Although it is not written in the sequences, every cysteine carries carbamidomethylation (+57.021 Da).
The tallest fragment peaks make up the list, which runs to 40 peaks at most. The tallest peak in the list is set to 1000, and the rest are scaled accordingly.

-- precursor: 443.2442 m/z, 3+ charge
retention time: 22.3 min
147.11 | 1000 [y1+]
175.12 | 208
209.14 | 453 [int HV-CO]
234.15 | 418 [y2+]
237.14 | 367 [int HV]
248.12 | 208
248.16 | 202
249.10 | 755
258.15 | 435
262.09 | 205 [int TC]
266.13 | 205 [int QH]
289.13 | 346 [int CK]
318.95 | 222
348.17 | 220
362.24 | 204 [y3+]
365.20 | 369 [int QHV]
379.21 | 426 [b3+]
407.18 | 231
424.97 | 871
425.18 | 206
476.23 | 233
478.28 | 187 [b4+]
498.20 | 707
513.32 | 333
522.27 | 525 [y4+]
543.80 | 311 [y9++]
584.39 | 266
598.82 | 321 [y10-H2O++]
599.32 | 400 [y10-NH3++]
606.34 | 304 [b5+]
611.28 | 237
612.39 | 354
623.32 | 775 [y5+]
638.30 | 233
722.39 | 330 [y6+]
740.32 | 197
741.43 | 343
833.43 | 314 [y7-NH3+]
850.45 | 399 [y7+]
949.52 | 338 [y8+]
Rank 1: IQHVQVTCKSK
Posterior probability: 99%
Runners-up: n/a
Modifications: only the fixed ones; Formula: C56H98N18O17S; Error: +2.2 ppm; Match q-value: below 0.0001; Observed mass: 1326.711 Da; Residues the ladder does not order: I1-Q2

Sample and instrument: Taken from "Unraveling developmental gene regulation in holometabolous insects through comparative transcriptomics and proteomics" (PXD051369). The origin of the sample is Bombyx mori. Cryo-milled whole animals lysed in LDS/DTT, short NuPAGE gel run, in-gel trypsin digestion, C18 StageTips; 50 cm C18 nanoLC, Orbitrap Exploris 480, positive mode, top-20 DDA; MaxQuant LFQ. Experimental condition: material: whole animal; time: egg, freshly laid (white); stage: egg. Digested with trypsin. Mass spectrometer: Orbitrap Exploris 480. Fragmentation method: HCD.